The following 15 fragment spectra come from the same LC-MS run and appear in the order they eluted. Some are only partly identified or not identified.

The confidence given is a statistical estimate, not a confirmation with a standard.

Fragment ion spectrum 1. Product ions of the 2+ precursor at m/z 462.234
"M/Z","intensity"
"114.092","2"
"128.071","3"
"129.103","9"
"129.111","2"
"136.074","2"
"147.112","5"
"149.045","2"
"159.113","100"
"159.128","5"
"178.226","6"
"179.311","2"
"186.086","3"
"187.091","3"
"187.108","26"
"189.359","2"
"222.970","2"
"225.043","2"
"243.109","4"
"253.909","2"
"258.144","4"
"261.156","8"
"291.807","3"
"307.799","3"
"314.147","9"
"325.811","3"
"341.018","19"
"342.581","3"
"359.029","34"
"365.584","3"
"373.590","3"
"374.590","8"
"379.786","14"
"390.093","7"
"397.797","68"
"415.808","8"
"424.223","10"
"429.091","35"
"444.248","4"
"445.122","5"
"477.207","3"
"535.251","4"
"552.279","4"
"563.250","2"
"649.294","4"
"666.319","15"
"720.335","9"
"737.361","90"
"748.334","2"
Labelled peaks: 129.10 y1-H2O, 136.07 imm(Y), 147.11 y1, 159.11 a2, 186.09 int. AN, 187.11 b2, 243.11 int. NQ, 258.14 b3, 261.16 y2, 314.15 int. ANQ, 424.22 y3, 477.21 int. ANQY, 535.25 y4-NH3, 552.28 y4, 649.29 y5-NH3, 666.32 y5, 720.34 y6-NH3, 737.36 y6
Putative IDs: {"SVANQYNK": "99%"}
Matched intensity: 55%

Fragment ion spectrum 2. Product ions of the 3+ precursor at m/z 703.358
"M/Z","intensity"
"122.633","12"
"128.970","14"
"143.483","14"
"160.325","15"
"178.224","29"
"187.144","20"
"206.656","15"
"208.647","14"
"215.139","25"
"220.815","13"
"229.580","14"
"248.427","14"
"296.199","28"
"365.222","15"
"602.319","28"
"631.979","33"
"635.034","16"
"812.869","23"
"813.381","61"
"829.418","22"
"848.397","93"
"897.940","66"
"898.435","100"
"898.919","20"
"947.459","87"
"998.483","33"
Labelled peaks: 187.14 a2, 215.14 b2, 296.20 b3-H2O, 602.32 y5, 631.98 y17+++, 812.87 y14++, 848.40 y15++, 897.94 y16++, 898.44 y16++ isotope, 947.46 y17++
Putative IDs: {"ITVVAGEHN[+0.9840]TEKPEPTEQK": "75%"}

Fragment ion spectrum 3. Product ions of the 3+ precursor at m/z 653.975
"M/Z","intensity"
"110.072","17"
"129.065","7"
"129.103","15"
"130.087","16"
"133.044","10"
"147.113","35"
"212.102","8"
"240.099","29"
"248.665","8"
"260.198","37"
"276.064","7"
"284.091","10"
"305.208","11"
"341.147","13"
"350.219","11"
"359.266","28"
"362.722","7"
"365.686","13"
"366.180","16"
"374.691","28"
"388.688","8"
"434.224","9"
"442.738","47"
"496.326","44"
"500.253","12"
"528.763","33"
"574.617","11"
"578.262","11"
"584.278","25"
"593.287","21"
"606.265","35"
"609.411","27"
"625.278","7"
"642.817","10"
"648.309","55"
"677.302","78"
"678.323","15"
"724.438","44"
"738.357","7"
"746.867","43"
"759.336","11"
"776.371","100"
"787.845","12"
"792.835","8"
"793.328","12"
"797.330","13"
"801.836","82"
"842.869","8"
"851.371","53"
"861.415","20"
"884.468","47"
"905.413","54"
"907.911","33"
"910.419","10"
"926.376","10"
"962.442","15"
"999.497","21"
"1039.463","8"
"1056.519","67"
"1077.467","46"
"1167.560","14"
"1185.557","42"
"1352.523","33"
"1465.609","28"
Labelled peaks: 130.09 y1-NH3, 147.11 y1, 388.69 y8++, 606.27 y6, 677.30 y7, 759.34 y8-NH3, 776.37 y8, 905.41 y9
Putative IDs: {"N[+0.9840]WFGTAIYTEVAADGESK": "50%", "NWFGTAIYTEVAADGESK picked at isotope +1": "15%"}
Deamidation and a 13C precursor both add about 1 Da.

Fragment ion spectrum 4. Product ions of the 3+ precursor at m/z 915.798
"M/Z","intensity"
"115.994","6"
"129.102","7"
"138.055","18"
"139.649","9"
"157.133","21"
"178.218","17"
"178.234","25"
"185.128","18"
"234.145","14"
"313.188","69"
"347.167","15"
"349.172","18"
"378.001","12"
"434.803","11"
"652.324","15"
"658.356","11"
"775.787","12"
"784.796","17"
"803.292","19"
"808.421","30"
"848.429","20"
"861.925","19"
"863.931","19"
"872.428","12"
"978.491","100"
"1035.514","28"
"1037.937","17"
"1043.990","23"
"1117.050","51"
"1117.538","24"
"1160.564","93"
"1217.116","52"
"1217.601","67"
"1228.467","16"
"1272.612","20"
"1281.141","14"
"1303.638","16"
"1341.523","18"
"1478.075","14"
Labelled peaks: 129.10 y1-H2O, 157.13 a2, 185.13 b2, 234.15 y2, 313.19 b3, 349.17 y3, 652.32 y12++, 658.36 b6-H2O, 808.42 y15++, 863.93 y16-NH3++, 978.49 y9, 1035.51 y19++, 1117.05 y20++, 1160.56 y21++, 1217.12 y22++, 1272.61 y23-NH3++, 1281.14 y23++, 1303.64 y12
Putative IDs: {"AIQISYNPDQPSKPNNIESATKN[+0.9840]SK": "85%"}
Matched intensity: 60%

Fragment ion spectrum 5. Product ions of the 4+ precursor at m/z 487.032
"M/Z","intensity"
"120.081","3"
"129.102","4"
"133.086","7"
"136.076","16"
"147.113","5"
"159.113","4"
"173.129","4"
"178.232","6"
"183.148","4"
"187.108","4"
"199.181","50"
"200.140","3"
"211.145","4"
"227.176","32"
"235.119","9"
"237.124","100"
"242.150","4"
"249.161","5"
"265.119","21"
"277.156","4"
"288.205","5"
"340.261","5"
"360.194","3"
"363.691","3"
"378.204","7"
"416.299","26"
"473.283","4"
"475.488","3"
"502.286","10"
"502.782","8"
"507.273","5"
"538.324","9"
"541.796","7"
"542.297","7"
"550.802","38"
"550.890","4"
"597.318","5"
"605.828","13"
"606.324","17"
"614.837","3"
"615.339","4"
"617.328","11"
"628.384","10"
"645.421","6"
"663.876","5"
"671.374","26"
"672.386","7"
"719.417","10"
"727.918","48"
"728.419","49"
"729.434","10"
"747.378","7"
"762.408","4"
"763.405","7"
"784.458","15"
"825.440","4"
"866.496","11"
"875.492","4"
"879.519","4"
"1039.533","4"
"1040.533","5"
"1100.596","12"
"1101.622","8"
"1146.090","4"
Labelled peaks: 129.10 y1-H2O, 136.08 imm(Y), 147.11 y1, 199.18 int. LL-CO, 200.14 y3-NH3++, 227.18 int. LL, 235.12 int. PH, 237.12 a2, 242.15 int. IQ, 249.16 int. YL-CO, 265.12 b2, 277.16 int. YL, 340.26 int. LLL, 360.19 b3-H2O, 378.20 b3, 416.30 y3, 473.28 b4-H2O, 541.80 y9-H2O++, 542.30 y9-NH3++, 550.80 y9++, 605.83 y10-H2O++, 606.32 y10-NH3++, 614.84 y10++, 615.34 y10++ isotope, 628.38 y5, 671.37 y11++, 727.92 y12++, 728.42 y12++ isotope, 729.43 y6, 784.46 y13++, 866.50 y7, 1100.60 y9
Putative IDs: {"TYLLLIQPHHTPDLRK": "99%"}
Matched intensity: 76%

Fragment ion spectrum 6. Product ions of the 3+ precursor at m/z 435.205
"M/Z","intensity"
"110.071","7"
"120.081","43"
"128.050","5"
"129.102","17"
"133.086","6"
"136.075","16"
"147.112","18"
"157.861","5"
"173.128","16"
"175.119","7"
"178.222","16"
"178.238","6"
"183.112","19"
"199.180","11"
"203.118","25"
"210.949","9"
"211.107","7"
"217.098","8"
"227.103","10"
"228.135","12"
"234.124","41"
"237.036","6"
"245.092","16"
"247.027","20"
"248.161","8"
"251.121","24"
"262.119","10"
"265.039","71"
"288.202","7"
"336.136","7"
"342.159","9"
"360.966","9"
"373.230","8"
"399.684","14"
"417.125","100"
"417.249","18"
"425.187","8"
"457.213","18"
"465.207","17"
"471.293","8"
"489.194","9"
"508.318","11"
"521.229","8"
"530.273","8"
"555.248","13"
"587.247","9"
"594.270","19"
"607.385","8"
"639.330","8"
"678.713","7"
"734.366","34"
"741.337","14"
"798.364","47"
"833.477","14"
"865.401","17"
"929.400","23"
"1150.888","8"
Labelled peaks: 110.07 imm(H), 120.08 imm(F), 129.10 y1-H2O, 136.08 imm(Y), 147.11 y1, 211.11 b2-NH3, 228.14 b2, 336.14 int. FMG, 342.16 int. GFH, 399.68 y6++, 457.21 y3, 465.21 y7++, 489.19 int. GFHM[+15.9949], 530.27 y4-CH4SO, 587.25 y9-NH3++, 594.27 y4, 734.37 y6-CH4SO, 741.34 y5, 798.36 y6, 865.40 y7-CH4SO, 929.40 y7
Putative IDs: {"LNFMGFHM[+15.9949]YK": "99%"}
Matched intensity: 39%

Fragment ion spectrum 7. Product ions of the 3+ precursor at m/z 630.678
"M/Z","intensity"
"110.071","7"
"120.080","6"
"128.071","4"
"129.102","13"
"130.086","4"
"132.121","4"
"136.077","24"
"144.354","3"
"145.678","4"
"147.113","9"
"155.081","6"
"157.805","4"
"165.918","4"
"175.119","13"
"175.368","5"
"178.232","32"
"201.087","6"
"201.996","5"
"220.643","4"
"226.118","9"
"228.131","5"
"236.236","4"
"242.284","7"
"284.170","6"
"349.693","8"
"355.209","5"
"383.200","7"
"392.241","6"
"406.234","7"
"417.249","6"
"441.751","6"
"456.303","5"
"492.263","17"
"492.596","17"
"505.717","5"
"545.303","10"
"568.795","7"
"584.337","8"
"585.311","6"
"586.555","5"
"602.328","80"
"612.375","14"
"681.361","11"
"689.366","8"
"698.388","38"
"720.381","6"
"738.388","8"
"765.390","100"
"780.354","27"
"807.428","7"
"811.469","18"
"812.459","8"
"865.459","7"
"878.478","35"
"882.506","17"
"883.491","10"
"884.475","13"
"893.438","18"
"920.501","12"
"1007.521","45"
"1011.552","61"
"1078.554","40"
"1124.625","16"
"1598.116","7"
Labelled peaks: 136.08 imm(Y), 175.12 y1, 201.09 int. AE, 349.69 b6++, 383.20 y6++, 406.23 b7++, 417.25 y3, 441.75 b8++, 545.30 y4, 584.34 b5, 602.33 y5, 681.36 b6-NH3, 698.39 b6, 765.39 y6, 807.43 y14-H2O++, 811.47 b7, 878.48 y7, 882.51 b8, 1007.52 y8, 1011.55 b9, 1078.55 y9, 1124.63 b10
Putative IDs: {"KELVNNLAEIYGQIER picked at isotope +1": "99%"}
Matched intensity: 61%

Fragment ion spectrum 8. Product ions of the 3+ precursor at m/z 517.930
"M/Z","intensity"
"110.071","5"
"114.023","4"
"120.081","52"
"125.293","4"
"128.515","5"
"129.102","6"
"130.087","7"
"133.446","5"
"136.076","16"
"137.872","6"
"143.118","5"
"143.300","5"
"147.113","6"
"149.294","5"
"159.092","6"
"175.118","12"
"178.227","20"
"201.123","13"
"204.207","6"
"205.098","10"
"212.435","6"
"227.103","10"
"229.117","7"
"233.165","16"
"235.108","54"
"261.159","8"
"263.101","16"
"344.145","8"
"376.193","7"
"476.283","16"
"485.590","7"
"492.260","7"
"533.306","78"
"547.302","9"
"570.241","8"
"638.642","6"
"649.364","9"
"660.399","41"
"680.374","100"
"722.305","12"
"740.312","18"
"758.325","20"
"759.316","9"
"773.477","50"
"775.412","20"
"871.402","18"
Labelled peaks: 120.08 imm(F), 175.12 y1, 201.12 a2, 205.10 int. FG, 227.10 int. PE, 229.12 b2, 233.17 int. LF-CO, 261.16 int. LF, 344.15 b3, 476.28 y4, 533.31 y5, 570.24 b5, 680.37 y6, 740.31 b7-H2O, 758.33 b7, 871.40 b8
Putative IDs: {"VEDPESTLFGSITR picked at isotope +1": "99%"}
Matched intensity: 52%

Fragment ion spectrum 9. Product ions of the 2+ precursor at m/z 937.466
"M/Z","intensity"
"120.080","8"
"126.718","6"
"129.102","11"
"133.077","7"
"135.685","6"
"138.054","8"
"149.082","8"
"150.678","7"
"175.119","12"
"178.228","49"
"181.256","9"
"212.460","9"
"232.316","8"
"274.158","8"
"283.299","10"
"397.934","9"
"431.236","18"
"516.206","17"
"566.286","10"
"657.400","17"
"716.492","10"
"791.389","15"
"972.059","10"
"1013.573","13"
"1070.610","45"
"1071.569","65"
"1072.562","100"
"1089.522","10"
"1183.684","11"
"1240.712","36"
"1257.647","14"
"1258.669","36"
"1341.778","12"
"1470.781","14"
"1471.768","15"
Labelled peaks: 175.12 y1, 431.24 y3, 657.40 y5, 1013.57 y8, 1070.61 y9, 1183.68 y10, 1240.71 y11, 1341.78 y12, 1470.78 y13
Putative IDs: {"C[+57.0215]DQETGLGGWLLIQQR": "99%"}
Matched intensity: 28%

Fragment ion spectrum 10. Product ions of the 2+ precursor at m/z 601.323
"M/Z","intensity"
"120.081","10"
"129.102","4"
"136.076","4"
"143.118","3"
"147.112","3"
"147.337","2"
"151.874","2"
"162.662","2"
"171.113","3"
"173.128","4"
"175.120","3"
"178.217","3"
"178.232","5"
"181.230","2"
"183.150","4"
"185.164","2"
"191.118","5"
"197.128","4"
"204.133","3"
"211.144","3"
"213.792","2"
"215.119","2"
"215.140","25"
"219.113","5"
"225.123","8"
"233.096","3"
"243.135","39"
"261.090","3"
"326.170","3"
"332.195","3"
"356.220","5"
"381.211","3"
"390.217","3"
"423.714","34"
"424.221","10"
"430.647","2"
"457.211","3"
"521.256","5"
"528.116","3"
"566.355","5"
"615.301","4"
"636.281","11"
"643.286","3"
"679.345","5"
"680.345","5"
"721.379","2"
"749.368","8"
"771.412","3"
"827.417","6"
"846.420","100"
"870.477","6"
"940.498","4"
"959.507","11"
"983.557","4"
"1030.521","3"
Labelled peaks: 129.10 y1-H2O, 147.11 y1, 183.15 int. IP-CO, 204.13 y2, 211.14 int. IP, 215.14 a2, 225.12 b2-H2O, 243.14 b2, 326.17 int. PLD, 356.22 b3, 390.22 y3, 423.71 y7++, 457.21 int. PLDM, 521.26 y4, 566.36 b5, 636.28 y5, 749.37 y6, 846.42 y7, 959.51 y8
Putative IDs: {"ELIPLDMWGK": "90%"}
Matched intensity: 67%

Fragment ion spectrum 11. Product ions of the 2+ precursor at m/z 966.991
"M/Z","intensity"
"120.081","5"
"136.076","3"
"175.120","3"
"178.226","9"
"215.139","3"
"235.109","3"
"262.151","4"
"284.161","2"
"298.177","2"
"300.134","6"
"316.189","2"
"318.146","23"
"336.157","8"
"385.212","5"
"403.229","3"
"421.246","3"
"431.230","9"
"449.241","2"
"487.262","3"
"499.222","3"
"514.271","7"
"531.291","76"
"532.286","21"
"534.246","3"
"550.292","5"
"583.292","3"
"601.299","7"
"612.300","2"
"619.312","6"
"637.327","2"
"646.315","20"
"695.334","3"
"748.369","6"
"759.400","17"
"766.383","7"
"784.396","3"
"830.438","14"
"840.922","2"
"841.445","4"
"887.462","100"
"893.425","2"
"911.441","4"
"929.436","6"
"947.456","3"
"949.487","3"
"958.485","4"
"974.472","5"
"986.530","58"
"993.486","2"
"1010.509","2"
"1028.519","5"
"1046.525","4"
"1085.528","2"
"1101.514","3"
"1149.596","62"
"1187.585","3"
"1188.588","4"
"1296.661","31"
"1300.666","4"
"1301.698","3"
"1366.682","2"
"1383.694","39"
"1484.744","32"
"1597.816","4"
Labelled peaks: 120.08 imm(F), 136.08 imm(Y), 175.12 y1, 215.14 int. TL, 235.11 b2, 262.15 y2, 298.18 int. TLT-H2O, 316.19 int. TLT, 318.15 b3-H2O, 336.16 b3, 421.25 a4, 431.23 b4-H2O, 449.24 b4, 499.22 int. TSFY, 531.29 y5, 550.29 b5, 619.31 b6-H2O, 637.33 b6, 646.32 y6, 759.40 y7, 766.38 b7-H2O, 784.40 b7, 830.44 y8, 887.46 y9, 929.44 b8-H2O, 947.46 b8, 958.49 precursor-NH3++, 986.53 y10, 1028.52 b9-H2O, 1046.53 b9, 1085.53 b10-H2O, 1149.60 y11, 1296.66 y12, 1366.68 y13-NH3, 1383.69 y13, 1484.74 y14, 1597.82 y15
Putative IDs: {"FSTLTSFYVGALDPTASR": "99%"}
Matched intensity: 83%

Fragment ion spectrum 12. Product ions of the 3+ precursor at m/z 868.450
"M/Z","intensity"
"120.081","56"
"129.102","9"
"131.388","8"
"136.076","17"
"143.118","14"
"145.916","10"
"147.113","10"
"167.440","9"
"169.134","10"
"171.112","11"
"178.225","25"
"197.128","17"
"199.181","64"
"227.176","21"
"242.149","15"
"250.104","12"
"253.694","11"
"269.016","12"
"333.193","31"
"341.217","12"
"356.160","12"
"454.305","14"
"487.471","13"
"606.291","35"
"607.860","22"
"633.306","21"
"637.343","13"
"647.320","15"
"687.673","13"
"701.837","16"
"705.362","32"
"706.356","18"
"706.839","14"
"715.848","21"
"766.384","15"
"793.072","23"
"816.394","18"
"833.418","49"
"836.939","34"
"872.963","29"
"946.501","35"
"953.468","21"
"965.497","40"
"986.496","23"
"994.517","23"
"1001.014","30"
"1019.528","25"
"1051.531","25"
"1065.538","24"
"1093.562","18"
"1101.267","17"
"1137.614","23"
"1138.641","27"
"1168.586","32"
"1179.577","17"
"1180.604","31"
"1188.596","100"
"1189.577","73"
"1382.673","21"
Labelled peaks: 120.08 imm(F), 129.10 y1-H2O, 147.11 y1, 199.18 a2, 227.18 b2, 333.19 y2, 341.22 int. IQV, 606.29 y5, 705.36 y6, 816.39 y7-NH3, 833.42 y7, 946.50 y8, 1093.56 y9, 1179.58 y21-H2O++, 1180.60 y10, 1188.60 y21++, 1382.67 y12
Putative IDs: {"LLPNQGLHFSISDSFIQVTGDWK picked at isotope +1": "90%"}
Matched intensity: 40%

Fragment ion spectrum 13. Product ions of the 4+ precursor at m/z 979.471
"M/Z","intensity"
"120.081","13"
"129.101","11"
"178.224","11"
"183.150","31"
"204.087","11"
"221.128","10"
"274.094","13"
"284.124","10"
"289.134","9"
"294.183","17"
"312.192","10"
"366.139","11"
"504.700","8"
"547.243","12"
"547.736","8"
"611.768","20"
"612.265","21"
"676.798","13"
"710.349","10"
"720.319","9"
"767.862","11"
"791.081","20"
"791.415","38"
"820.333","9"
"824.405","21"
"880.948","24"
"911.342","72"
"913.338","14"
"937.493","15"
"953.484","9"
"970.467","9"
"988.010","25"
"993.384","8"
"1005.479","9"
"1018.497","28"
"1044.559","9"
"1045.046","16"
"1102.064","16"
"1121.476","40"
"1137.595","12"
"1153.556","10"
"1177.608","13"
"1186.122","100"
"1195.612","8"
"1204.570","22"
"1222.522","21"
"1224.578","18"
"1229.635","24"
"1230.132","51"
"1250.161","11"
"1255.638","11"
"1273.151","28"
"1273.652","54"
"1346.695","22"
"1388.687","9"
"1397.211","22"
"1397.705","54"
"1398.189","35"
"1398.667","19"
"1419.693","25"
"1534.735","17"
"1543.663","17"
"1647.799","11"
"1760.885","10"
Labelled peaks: 120.08 imm(F), 129.10 y1-H2O, 284.12 int. PAD, 289.13 b2, 294.18 int. PIT-H2O, 312.19 int. PIT, 504.70 b8++, 611.77 b10++, 612.27 b10++ isotope, 676.80 b11-NH3++, 710.35 y14++, 767.86 y15++, 791.08 y23+++, 791.42 y23+++ isotope, 824.41 y16++, 880.95 y17++, 911.34 b7, 937.49 y18++, 988.01 y19++, 1018.50 y9, 1044.56 y20++, 1102.06 y21++, 1121.48 b9, 1137.60 y22++, 1177.61 y23-NH3++, 1186.12 y23++, 1222.52 b10, 1229.64 y24++, 1230.13 y24++ isotope, 1273.15 y25++, 1273.65 y25++ isotope, 1346.70 y26++, 1388.69 y27-NH3++, 1397.21 y27++, 1397.71 y27++ isotope, 1419.69 y14, 1534.74 y15, 1543.66 b13, 1647.80 y16, 1760.89 y17
Putative IDs: {"KC[+57.0215]PDYSC[+57.0215]PITFSSPADITILLDGSASVGSHNFDITK picked at isotope +1": "99%"}
Matched intensity: 75%

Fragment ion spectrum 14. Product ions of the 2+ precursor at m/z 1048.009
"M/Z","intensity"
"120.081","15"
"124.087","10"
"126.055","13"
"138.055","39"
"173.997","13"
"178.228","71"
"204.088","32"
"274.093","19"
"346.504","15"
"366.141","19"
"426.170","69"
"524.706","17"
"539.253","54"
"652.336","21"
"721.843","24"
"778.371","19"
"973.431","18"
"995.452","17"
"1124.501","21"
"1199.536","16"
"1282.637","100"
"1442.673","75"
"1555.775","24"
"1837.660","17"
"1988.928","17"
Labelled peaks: 120.08 imm(F), 426.17 b3, 539.25 b4, 652.34 b5, 721.84 y12++, 778.37 y13++, 973.43 y8, 1282.64 y11, 1442.67 y12, 1555.78 y13
Putative IDs: {"DYFIIC[+57.0215]PVIDMASHWAR picked at isotope +1": "90%"}
Matched intensity: 56%

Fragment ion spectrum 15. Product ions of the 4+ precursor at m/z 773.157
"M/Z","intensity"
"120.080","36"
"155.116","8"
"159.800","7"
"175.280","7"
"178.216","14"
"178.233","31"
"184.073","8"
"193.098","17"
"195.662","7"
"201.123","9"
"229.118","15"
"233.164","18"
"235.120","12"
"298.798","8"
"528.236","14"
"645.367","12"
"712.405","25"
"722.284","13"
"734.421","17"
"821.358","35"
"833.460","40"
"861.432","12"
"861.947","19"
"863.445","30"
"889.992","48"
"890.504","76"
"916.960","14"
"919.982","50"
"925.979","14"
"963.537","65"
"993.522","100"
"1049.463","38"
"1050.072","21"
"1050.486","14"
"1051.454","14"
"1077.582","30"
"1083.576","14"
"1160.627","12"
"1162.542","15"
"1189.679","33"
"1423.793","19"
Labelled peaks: 120.08 imm(F), 201.12 int. LS, 229.12 int. EV, 235.12 int. PH, 712.41 y13++, 722.28 b6, 821.36 b7, 833.46 y15++, 863.45 y8-NH3, 889.99 y16++, 963.54 y17++, 1049.46 b9, 1077.58 y19++, 1162.54 b10, 1189.68 y11, 1423.79 y13
Putative IDs: {"ITSC[+57.0215]MEVLDLFLNQPHPVLSSFVLAEK picked at isotope +2": "90%"}
Matched intensity: 47%

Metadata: Digest: trypsin. MS2 spectra: HCD, acquired on Orbitrap Fusion Lumos.